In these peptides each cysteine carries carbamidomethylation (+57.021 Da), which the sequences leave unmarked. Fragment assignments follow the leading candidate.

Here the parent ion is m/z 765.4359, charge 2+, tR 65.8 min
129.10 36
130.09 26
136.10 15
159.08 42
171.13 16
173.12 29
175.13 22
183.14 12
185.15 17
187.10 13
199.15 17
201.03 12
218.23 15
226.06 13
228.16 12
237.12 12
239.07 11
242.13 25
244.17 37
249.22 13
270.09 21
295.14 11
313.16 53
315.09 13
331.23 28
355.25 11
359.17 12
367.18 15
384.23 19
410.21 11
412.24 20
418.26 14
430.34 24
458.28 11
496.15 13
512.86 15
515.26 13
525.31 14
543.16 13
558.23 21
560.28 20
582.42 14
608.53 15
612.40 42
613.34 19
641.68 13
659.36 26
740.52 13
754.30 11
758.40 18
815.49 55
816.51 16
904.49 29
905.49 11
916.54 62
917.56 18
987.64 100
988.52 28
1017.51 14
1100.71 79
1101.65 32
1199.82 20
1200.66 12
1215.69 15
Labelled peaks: {"y11": 987.64, "y12": 1100.71, "y10": 916.54, "y9": 815.49, "b4-H2O": 313.16, "y2-H2O": 244.17, "y12 13C": 1101.65, "b2": 173.12, "b4": 331.23, "y11 13C": 988.52, "y7": 659.36, "b3-H2O": 242.13, "b5": 430.34, "y1": 175.13, "b5-H2O": 412.24, "y6": 560.28, "y13": 1199.82, "y10 13C": 917.56, "y8": 758.40, "y9 13C": 816.51, "b6-H2O": 525.31, "a6": 515.26, "y13 13C": 1200.66}
Top hit: TASAVIATGVVGGLASR
ID confidence: 0.99
Modifications: none
Formula: C65H116N20O22
Precursor error: -0.0 ppm
Intensity explained: 52%
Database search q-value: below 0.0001

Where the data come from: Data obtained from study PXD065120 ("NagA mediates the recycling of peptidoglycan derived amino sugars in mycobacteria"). The sample material stems from Mycolicibacterium smegmatis. Protease for the digest: trypsin. Spectrometer: Orbitrap Fusion. Fragment masses are of low resolution, good to about 0.5 m/z.